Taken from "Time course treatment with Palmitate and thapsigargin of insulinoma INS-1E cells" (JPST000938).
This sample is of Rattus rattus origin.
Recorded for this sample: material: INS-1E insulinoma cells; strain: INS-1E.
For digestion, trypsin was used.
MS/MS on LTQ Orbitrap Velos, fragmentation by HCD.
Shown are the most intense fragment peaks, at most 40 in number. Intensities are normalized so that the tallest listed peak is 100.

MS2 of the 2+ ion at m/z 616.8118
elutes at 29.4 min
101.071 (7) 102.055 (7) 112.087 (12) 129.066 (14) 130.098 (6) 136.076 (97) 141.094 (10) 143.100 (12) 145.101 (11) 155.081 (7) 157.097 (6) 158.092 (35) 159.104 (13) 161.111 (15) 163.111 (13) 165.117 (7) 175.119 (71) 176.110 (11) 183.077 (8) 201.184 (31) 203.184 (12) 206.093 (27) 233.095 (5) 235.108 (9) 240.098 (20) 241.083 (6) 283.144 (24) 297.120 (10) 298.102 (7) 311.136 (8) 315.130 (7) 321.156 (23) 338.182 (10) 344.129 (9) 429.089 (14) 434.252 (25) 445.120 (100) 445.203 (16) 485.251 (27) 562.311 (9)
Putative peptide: (itraq8)-EQADFYR, secure
Chemical formula: C48[13C]7H81N14[15N]O17
Monoisotopic mass: 1231.6140 Da
Bonds covered: 5 of 6
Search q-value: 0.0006
Protein: Chromodomain-helicase-DNA-binding protein 6 (Chd6, D3ZA12)
Residues: 1440-1446
Measured neutral mass: 1231.609 Da
Order not fixed by the main ion series: A3-D4
Ion assignments:
- Q immonium, 101.071
- E immonium, 102.055
- R-NH3 immonium, 112.087
- Y immonium, 136.076
- y1-NH3, 158.092
- y1, 175.119
- int. QAD, 315.130
- y2-NH3, 321.156
- y2, 338.182
- b1, 434.252
- y3, 485.251
- b2, 562.311